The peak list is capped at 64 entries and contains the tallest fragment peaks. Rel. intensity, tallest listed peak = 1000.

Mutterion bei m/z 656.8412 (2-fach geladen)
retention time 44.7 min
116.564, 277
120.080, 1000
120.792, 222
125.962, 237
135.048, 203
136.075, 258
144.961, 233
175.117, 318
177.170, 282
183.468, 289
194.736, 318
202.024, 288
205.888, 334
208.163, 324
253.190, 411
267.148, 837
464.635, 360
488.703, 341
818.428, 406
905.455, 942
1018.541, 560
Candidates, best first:
- FFISWATVWR | strong
Modified residues: none | Monoisotopic mass: 1311.6764 Da | Intensity explained: 48% | Bonds covered: 4 of 9 | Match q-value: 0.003 | Protein: PgPepO oligopeptidase peptidase family M13 (Fjoh_0959, A5FLC8) | Residues: 632-641 | Protein's organism: Flavobacterium johnsoniae | Observed mass: 1311.668 Da | Order not shown by the fragments: W5-W9
Labelled peaks:
ion	m/z
immonium F	120.080
y1	175.117
a2	267.148
y6	818.428
y7	905.455
y8	1018.541

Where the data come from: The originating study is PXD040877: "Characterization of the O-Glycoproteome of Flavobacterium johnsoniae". The sample derives from Flavobacterium johnsoniae UW101. Sample details: strain: UW101; material: soluble fraction; extract: SDS-PAGE gel bands, trypsin digest. The peptides come from proteins digested with trypsin. Instrument of acquisition: Orbitrap Fusion Lumos.